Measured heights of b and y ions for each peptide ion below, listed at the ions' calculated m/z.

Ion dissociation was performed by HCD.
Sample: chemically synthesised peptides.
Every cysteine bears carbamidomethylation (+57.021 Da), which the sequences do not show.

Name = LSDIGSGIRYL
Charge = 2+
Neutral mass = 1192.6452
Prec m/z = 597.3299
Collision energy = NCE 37
#m/e	int	annotation
132.102	40	y1
201.123	290	b2
295.165	20	y2
316.150	300	b3
451.266	50	y3
564.350	30	y4
621.372	120	y5
708.404	170	y6
765.425	999	y7
878.509	320	y8
993.536	250	y9
1062.558	40	b10
1080.568	260	y10

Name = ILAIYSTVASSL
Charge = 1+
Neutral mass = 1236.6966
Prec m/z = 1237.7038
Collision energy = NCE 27
#m/e	int	annotation
219.134	32	y2
227.175	161	b2
298.213	999	b3
306.166	48	y3
377.203	97	y4
411.297	677	b4
476.271	81	y5
574.360	774	b5
577.319	113	y6
661.392	258	b6
664.351	113	y7
762.440	370	b7
827.415	210	y8
861.508	628	b8
932.545	580	b9
940.499	48	y9
1019.577	145	b10
1106.609	48	b11

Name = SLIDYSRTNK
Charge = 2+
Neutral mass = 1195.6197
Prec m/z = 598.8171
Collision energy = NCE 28
#m/e	int	annotation
147.113	60	y1
201.123	609	b2
261.156	20	y2
314.207	80	b3
362.203	20	y3
384.704	60	y6++
429.234	90	b4
442.217	100	y7++
498.759	739	y8++
518.305	40	y4
555.301	110	y9++
592.298	10	b5
605.337	210	y5
768.400	380	y6
835.431	20	b7
883.427	999	y7
936.479	30	b8
996.511	659	y8
1050.521	80	b9

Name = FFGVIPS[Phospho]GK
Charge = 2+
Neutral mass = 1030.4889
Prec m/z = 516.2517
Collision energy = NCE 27
#m/e	int	annotation
147.113	140	y1
295.144	559	b2
352.166	290	b3
442.717	70	y8++
451.234	140	b4
468.185	460	y4
564.318	40	b5
581.269	260	y5
680.338	120	y6
737.359	999	y7
884.428	160	y8

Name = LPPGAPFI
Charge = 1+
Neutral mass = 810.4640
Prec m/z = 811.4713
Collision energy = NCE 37
#m/e	int	annotation
211.144	999	b2
279.170	315	y2
365.218	145	b4
376.223	657	y3
436.255	223	b5
447.260	53	y4
601.334	302	y6
698.387	828	y7

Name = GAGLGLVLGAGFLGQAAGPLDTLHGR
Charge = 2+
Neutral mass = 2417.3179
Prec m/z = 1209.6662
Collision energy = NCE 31
#m/e	int	annotation
232.140	330	y2
369.199	170	y3
469.277	310	b6
568.345	380	b7
583.331	639	y5
908.495	310	y8
925.997	150	y19++
965.516	609	y9
975.531	340	y20++
1036.553	500	y10
1107.591	360	y11
1145.637	150	y24++
1235.649	140	y12
1292.671	999	y13
1405.755	480	y14
1552.823	110	y15
1609.844	629	y16
1680.882	290	y17
1737.903	979	y18
1850.987	599	y19

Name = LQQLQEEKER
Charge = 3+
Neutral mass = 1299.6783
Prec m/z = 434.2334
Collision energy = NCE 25
#m/e	int	annotation
175.119	77	y1
242.150	551	b2
281.153	38	y4++
304.162	51	y2
345.674	38	y5++
370.208	90	b3
409.704	128	y6++
432.257	77	y3
466.246	359	y7++
483.293	13	b4
530.275	999	y8++
561.299	64	y4
594.304	371	y9++
690.342	90	y5
818.400	77	y6
931.484	26	y7

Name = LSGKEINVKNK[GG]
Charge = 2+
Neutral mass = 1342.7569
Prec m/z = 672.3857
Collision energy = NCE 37
#m/e	int	annotation
201.123	200	b2
261.156	859	y1
375.199	809	y2
386.240	160	b4
503.294	999	y3
515.282	599	b5
543.817	130	y8++
572.328	140	y9++
602.362	320	y4
615.844	180	y10++
628.366	130	b6
716.405	539	y5
829.489	370	y6
841.478	140	b8
958.532	420	y7